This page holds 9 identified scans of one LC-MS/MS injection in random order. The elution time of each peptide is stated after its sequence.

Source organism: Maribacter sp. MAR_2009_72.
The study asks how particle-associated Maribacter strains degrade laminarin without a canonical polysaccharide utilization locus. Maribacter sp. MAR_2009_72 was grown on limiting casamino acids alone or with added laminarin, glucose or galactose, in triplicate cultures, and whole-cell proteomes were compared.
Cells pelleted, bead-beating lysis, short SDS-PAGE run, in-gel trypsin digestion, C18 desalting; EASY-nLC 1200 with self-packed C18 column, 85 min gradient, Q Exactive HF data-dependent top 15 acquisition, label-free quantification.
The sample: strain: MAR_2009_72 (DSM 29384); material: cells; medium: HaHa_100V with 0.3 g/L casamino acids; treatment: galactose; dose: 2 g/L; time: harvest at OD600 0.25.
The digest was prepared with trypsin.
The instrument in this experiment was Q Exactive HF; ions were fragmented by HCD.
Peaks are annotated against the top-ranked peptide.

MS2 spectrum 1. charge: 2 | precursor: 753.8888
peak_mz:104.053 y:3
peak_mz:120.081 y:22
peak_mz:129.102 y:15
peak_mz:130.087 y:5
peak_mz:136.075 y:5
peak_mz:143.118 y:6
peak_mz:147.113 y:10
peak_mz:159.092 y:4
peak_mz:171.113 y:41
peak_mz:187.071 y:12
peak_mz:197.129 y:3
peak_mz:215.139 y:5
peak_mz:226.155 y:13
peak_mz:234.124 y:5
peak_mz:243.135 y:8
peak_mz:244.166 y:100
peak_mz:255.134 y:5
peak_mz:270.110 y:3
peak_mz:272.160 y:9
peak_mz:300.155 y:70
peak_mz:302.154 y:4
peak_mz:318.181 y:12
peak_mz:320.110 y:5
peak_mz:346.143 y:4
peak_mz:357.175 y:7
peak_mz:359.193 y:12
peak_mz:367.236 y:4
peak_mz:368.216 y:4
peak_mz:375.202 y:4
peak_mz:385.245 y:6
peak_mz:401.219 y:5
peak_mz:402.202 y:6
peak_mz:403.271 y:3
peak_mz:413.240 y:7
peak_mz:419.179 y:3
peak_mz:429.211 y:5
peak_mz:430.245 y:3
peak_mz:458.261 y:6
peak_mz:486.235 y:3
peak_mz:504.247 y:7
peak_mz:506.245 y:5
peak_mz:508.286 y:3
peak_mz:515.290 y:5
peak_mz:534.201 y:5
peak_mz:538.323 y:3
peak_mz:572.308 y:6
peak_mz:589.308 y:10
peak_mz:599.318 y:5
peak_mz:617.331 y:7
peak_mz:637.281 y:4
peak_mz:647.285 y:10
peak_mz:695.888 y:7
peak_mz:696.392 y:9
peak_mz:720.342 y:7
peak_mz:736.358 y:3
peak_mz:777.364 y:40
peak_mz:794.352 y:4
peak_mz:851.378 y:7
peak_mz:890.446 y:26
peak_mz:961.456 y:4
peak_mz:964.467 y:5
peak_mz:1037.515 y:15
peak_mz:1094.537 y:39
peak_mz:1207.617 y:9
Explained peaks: 147.113 = y1; 244.166 = y2; 359.193 = y3; 458.261 = y4; 720.342 = y6; 777.364 = y7; 890.446 = y8; 1037.515 = y9; 1094.537 = y10; 1207.617 = y11; 171.113 = b2; 300.155 = b3; 413.240 = b4; 617.331 = b6; 129.102 = y1-H2O; 130.087 = y1-NH3; 226.155 = y2-H2O; 599.318 = b6-H2O; 143.118 = a2; 272.160 = a3; 385.245 = a4; 187.071 = internal GE; 215.139 = internal EL-CO; 243.135 = internal EL; 302.154 = internal LGM; 318.181 = internal LGF; 320.110 = internal GMM; 346.143 = internal MVD; 357.175 = internal GELG; 375.202 = internal GFLG; 419.179 = internal GMMV; 104.053 = M immonium; 120.081 = F immonium
Match: LGELGFLGMMVDPK, probability 0.99
Elution time: 79.7 minutes

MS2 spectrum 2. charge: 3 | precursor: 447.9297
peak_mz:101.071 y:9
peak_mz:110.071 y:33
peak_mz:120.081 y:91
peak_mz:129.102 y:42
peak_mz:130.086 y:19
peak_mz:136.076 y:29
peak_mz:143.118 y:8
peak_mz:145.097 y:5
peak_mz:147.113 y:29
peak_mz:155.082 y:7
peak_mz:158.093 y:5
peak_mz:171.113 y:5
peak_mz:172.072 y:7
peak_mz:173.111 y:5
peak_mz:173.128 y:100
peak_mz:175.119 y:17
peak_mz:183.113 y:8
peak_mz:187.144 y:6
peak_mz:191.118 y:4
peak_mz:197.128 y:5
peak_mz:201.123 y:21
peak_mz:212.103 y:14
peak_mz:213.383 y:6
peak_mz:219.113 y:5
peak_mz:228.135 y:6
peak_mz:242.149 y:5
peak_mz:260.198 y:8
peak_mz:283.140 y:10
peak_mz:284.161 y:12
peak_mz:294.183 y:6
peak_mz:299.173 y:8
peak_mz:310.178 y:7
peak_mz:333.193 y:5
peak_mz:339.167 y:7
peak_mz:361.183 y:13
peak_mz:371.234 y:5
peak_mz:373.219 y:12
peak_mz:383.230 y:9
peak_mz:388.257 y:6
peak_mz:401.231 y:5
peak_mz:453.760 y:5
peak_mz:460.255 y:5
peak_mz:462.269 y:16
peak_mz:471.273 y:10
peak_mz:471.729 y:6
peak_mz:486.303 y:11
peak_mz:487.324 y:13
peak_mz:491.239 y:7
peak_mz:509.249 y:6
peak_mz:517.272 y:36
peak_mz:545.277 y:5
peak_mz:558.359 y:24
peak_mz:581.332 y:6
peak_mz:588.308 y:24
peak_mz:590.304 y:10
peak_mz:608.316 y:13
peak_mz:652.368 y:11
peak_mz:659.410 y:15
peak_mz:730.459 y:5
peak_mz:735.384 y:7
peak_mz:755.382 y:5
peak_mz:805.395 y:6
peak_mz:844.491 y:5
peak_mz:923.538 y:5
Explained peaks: 147.113 = y1; 260.198 = y2; 388.257 = y3; 487.324 = y4; 558.359 = y5; 659.410 = y6; 730.459 = y7; 844.491 = y8; 471.273 = y9++; 201.123 = b2; 129.102 = y1-H2O; 130.086 = y1-NH3; 371.234 = y3-NH3; 923.538 = y9-H2O; 462.269 = y9-H2O++; 183.113 = b2-H2O; 284.161 = b3-H2O; 383.230 = b4-H2O; 173.128 = a2; 283.140 = internal PNA; 299.173 = internal AVQ; 101.071 = Q immonium
Match: SLTVPNATAVQIK, probability 0.99
Elution time: 43.6 minutes

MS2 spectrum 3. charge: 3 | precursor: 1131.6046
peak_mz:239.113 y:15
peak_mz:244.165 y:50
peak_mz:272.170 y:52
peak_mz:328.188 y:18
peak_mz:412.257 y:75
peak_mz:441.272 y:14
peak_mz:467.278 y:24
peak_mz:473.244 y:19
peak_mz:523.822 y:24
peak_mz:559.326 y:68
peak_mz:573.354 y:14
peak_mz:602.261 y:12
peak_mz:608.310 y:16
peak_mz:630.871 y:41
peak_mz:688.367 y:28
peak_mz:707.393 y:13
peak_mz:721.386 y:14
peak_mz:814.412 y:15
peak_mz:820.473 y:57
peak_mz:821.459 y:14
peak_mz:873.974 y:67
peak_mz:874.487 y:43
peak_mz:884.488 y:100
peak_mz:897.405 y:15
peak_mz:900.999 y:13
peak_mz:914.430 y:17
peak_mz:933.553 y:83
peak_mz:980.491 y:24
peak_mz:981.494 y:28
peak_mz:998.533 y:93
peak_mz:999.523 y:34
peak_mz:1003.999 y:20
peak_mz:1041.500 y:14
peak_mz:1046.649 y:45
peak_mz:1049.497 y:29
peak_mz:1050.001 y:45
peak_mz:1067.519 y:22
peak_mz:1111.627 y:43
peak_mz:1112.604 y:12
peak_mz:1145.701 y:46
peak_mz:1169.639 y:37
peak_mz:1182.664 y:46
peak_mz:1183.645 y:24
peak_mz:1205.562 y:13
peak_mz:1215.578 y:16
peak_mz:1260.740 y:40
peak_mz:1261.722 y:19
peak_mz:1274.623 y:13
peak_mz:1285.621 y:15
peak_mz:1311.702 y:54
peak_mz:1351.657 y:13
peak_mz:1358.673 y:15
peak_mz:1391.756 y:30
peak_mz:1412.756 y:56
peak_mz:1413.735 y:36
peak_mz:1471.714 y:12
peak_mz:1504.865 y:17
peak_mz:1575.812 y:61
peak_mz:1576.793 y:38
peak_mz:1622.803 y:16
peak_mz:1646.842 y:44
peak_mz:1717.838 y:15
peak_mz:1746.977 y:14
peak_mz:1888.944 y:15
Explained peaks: 244.165 = y2; 412.257 = y4; 559.326 = y5; 688.367 = y6; 884.488 = y8; 998.533 = y9; 1111.627 = y10; 1182.664 = y11; 1311.702 = y12; 1412.756 = y13; 1575.812 = y14; 1646.842 = y15; 1888.944 = y18; 608.310 = b6; 721.386 = b7; 820.473 = b8; 933.553 = b9; 467.278 = b9++; 1046.649 = b10; 523.822 = b10++; 1145.701 = b11; 573.354 = b11++; 1260.740 = b12; 630.871 = b12++; 1391.756 = b13; 1504.865 = b14; 1746.977 = b17; 873.974 = b17++; 981.494 = y9-NH3; 900.999 = b18-NH3++; 328.188 = internal LVD; 441.272 = internal ILVD; 473.244 = internal PVEF
Match: IAQAHSLVILVDMIGNAAYTEALNPVEFPAPK, probability 0.99
Elution time: 86.5 minutes

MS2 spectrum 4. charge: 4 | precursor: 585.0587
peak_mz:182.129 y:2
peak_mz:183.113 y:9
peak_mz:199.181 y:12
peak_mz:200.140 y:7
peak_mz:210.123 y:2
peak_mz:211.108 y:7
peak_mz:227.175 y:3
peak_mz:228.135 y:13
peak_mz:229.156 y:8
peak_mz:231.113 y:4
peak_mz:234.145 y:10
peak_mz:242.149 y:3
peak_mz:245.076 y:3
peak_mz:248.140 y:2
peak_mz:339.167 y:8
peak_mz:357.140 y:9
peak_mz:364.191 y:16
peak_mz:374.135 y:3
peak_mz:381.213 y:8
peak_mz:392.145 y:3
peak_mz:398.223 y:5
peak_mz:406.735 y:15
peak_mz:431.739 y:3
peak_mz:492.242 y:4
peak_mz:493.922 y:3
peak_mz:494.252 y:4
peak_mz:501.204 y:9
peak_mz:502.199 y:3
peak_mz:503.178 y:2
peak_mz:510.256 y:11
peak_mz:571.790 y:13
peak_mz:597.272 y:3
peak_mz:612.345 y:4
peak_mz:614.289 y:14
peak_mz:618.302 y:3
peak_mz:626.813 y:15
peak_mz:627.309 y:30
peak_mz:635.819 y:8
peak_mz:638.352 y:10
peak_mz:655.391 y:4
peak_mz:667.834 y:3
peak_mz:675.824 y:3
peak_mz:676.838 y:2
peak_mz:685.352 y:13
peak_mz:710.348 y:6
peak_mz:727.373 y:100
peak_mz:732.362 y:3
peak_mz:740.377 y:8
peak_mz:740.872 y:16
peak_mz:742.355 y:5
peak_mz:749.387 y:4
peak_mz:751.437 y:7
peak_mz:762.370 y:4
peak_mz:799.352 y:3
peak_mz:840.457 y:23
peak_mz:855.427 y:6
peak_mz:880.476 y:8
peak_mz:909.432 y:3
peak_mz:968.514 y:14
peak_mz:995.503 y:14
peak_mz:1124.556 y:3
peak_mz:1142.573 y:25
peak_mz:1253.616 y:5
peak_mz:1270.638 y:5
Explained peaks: 234.145 = y2; 381.213 = y3; 510.256 = y4; 638.352 = y5; 751.437 = y6; 880.476 = y7; 995.503 = y8; 1142.573 = y9; 571.790 = y9++; 1270.638 = y10; 635.819 = y10++; 685.352 = y11++; 749.387 = y12++; 227.175 = b2; 612.345 = b5; 727.373 = b6; 364.191 = b6++; 840.457 = b7; 968.514 = b8; 492.242 = y4-H2O; 431.739 = y7-H2O++; 1124.556 = y9-H2O; 1253.616 = y10-NH3; 626.813 = y10-H2O++; 627.309 = y10-NH3++; 676.838 = y11-NH3++; 740.377 = y12-H2O++; 740.872 = y12-NH3++; 710.348 = b6-NH3; 199.181 = a2; 200.140 = internal QV-CO; 228.135 = internal QV; 242.149 = internal LQ; 245.076 = internal DE; 374.135 = internal FDE-H2O; 392.145 = internal FDE; 501.204 = internal RDND
Match: IIRDNDLQVQFDELKEFSK, probability 0.99
Elution time: 60.3 minutes

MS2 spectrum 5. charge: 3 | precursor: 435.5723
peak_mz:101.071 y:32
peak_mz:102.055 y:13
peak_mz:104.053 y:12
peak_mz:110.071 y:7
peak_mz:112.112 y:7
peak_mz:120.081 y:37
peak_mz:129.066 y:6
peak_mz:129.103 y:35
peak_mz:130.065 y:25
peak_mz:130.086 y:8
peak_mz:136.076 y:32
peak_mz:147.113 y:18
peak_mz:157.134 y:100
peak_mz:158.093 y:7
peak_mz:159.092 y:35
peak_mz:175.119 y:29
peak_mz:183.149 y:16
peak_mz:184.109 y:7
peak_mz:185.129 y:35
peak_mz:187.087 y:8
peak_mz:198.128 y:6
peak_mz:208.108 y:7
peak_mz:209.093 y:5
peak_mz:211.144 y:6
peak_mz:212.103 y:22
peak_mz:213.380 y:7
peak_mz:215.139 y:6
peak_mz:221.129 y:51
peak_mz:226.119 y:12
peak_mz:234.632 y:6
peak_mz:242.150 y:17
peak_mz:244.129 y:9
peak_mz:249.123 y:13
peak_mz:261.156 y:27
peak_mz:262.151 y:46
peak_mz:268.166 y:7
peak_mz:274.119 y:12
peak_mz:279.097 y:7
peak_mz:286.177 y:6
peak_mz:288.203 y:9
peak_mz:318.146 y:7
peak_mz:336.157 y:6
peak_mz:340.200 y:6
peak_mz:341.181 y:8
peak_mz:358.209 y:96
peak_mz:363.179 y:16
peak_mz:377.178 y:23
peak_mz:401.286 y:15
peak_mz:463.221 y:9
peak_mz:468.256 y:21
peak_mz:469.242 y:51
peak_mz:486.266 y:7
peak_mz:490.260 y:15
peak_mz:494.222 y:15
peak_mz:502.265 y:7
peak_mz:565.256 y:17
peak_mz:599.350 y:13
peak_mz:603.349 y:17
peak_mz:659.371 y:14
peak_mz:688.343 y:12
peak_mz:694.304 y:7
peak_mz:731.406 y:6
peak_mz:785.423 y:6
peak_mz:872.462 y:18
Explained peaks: 147.113 = y1; 261.156 = y2; 358.209 = y3; 486.266 = y4; 599.350 = y5; 785.423 = y6; 872.462 = y7; 185.129 = b2; 286.177 = b3; 129.103 = y1-H2O; 130.086 = y1-NH3; 244.129 = y2-NH3; 340.200 = y3-H2O; 341.181 = y3-NH3; 468.256 = y4-H2O; 469.242 = y4-NH3; 268.166 = b3-H2O; 502.265 = b5-H2O; 688.343 = b6-H2O; 157.134 = a2; 184.109 = internal PN-CO; 212.103 = internal PN; 215.139 = internal LT; 221.129 = internal TF-CO; 226.119 = internal QP; 242.150 = internal LQ; 249.123 = internal TF; 274.119 = internal SW; 318.146 = internal TFS-H2O; 336.157 = internal TFS; 101.071 = Q immonium; 120.081 = F immonium; 159.092 = W immonium
Match: ALTFSWLQPNK, probability 0.99
Probably co-isolated: ALYDLQLIDSR (3+, m/z 436.24): 175.119 = y1; 262.151 = y2; 377.178 = y3; 463.221 = b4; 490.260 = y4; 603.349 = y5; 731.406 = y6
Elution time: 64.0 minutes

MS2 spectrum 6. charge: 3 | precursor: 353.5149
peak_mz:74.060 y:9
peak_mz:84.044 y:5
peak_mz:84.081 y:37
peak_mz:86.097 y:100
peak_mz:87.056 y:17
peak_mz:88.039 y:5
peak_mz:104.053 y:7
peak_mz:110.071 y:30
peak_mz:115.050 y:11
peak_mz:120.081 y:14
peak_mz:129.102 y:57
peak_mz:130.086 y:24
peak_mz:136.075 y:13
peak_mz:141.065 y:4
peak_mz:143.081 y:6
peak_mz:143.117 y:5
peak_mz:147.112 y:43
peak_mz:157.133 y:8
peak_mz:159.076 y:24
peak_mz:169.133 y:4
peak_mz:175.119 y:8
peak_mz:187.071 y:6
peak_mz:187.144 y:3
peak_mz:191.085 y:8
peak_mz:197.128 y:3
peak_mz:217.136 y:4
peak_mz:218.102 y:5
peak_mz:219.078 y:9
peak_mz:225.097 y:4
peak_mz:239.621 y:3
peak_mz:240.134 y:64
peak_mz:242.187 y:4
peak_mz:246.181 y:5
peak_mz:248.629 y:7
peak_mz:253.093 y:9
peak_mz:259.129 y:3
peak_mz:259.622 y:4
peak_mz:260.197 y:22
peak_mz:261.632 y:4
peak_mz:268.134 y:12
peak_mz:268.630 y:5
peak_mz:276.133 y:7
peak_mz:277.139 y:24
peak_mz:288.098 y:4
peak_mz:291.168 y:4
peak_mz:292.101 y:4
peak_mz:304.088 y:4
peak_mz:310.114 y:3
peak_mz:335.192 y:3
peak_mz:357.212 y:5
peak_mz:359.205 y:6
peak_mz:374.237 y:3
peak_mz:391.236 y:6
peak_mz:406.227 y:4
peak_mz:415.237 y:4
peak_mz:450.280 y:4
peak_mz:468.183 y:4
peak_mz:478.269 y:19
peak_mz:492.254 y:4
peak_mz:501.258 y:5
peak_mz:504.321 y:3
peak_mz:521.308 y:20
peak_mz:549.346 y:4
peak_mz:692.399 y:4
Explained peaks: 147.112 = y1; 74.060 = y1++; 260.197 = y2; 391.236 = y3; 478.269 = y4; 692.399 = y6; 415.237 = y7++; 501.258 = y9++; 115.050 = b2; 468.183 = b5; 129.102 = y1-H2O; 130.086 = y1-NH3; 242.187 = y2-H2O; 406.227 = y7-H2O++; 492.254 = y9-H2O++; 87.056 = a2; 191.085 = internal SM-CO; 219.078 = internal SM; 225.097 = internal DH-CO; 253.093 = internal DH; 310.114 = internal GDH; 84.081 = K-NH3 immonium; 86.097 = L/I immonium; 88.039 = D immonium; 104.053 = M immonium; 110.071 = H immonium
Match: GGDHTISMLK, probability 0.99
Elution time: 27.0 minutes

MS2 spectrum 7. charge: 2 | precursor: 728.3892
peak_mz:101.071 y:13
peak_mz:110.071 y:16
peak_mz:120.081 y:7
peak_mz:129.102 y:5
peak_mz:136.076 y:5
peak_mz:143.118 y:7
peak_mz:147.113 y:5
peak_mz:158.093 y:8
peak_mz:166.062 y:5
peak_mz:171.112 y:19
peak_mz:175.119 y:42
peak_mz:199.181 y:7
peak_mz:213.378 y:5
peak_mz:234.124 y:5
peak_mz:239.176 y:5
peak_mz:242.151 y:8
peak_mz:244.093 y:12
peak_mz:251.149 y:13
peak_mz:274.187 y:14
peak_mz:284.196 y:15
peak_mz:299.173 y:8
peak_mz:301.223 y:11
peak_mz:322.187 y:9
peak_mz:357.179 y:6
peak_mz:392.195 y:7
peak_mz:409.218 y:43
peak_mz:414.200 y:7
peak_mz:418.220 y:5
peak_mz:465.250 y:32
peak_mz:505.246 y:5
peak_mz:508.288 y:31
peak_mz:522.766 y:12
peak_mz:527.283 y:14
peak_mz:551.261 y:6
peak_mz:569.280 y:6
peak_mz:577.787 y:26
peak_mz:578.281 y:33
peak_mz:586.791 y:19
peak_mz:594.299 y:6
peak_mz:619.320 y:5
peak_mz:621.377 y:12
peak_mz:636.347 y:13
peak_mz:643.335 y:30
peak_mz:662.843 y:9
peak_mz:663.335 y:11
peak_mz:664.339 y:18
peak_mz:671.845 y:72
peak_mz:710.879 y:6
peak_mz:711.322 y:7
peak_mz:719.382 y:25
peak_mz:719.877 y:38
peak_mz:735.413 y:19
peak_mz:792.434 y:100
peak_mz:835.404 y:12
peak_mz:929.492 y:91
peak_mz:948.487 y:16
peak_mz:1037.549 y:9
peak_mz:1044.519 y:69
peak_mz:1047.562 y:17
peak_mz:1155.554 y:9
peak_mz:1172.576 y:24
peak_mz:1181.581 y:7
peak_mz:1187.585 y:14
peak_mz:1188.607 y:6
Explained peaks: 175.119 = y1; 322.187 = y2; 409.218 = y3; 508.288 = y4; 735.413 = y6; 792.434 = y7; 929.492 = y8; 465.250 = y8++; 1044.519 = y9; 522.766 = y9++; 1172.576 = y10; 586.791 = y10++; 643.335 = y11++; 671.845 = y12++; 171.112 = b2; 284.196 = b3; 527.283 = b5; 664.339 = b6; 835.404 = b8; 948.487 = b9; 1047.562 = b10; 158.093 = y1-NH3; 392.195 = y3-NH3; 1155.554 = y10-NH3; 577.787 = y10-H2O++; 578.281 = y10-NH3++; 662.843 = y12-H2O++; 663.335 = y12-NH3++; 143.118 = a2; 636.347 = a6; 719.382 = parent-H2O++; 719.877 = parent-NH3++; 242.151 = internal LQ; 244.093 = internal QD; 299.173 = internal GLQ; 357.179 = internal LQD; 414.200 = internal GLQD; 101.071 = Q immonium; 110.071 = H immonium; 120.081 = F immonium
Match: IGLQDHGNIVSFR, probability 0.99
Elution time: 46.8 minutes

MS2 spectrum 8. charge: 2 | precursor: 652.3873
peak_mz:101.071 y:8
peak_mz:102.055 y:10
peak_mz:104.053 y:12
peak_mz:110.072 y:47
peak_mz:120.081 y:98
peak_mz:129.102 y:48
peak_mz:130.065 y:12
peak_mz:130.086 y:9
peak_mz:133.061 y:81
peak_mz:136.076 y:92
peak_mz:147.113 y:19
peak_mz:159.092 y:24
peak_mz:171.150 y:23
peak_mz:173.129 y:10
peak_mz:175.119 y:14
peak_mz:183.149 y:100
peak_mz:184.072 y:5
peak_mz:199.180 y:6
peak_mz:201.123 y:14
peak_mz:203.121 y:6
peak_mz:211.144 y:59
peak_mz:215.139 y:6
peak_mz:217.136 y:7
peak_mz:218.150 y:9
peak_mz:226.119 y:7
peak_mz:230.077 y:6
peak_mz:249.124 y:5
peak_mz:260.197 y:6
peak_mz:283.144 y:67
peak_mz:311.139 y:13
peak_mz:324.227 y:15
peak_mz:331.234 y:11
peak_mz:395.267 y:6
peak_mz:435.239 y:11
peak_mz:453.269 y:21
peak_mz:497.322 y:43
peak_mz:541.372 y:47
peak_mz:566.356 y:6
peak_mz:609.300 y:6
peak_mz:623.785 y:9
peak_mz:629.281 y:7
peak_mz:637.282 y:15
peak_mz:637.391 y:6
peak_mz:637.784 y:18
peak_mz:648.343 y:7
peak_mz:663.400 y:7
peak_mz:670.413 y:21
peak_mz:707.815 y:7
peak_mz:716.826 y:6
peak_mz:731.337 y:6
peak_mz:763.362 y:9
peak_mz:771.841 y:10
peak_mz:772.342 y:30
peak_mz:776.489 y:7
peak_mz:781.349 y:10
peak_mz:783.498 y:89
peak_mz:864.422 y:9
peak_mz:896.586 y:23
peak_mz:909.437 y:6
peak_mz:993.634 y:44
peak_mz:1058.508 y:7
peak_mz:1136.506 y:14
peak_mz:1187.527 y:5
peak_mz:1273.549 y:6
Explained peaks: 147.113 = y1; 218.150 = y2; 331.234 = y3; 541.372 = y5; 670.413 = y6; 783.498 = y7; 896.586 = y8; 993.634 = y9; 497.322 = y9++; 311.139 = b2; 129.102 = y1-H2O; 130.086 = y1-NH3; 201.123 = y2-NH3; 283.144 = a2; 183.149 = internal PI-CO; 211.144 = internal PI; 324.227 = internal PII; 395.267 = internal PILA; 453.269 = internal PIIE; 102.055 = E immonium; 120.081 = F immonium; 136.076 = Y immonium
Match: YFPIIEPILAK, probability 0.99
Elution time: 70.0 minutes

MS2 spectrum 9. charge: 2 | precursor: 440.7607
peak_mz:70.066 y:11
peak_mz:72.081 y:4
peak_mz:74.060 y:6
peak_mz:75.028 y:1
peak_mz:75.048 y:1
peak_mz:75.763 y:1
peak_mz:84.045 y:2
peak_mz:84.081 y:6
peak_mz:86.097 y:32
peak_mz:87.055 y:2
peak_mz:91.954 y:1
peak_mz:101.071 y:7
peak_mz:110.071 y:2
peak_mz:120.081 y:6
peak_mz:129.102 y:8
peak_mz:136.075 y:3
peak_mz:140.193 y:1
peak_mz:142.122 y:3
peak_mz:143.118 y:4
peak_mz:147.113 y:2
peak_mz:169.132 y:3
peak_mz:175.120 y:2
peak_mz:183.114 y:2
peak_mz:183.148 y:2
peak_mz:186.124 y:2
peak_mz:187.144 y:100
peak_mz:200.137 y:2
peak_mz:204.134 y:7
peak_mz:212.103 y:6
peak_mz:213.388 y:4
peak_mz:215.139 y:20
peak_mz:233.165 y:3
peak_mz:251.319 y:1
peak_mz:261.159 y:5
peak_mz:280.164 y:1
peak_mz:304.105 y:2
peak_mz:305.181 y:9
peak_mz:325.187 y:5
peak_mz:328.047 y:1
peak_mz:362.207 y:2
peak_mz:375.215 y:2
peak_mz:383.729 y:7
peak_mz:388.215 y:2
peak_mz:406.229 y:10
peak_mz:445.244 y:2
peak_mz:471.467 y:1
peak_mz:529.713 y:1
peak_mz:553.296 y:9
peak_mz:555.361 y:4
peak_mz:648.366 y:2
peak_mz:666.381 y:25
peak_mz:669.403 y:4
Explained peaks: 147.113 = y1; 204.134 = y2; 305.181 = y3; 406.229 = y4; 553.296 = y5; 666.381 = y6; 215.139 = b2; 129.102 = y1-H2O; 186.124 = y2-H2O; 388.215 = y4-H2O; 648.366 = y6-H2O; 74.060 = a1; 187.144 = a2; 233.165 = internal LF-CO; 261.159 = internal LF; 362.207 = internal LFT; 84.081 = K-NH3 immonium; 86.097 = L/I immonium; 120.081 = F immonium
Match: TILFTTGK, probability 0.99
Elution time: 38.8 minutes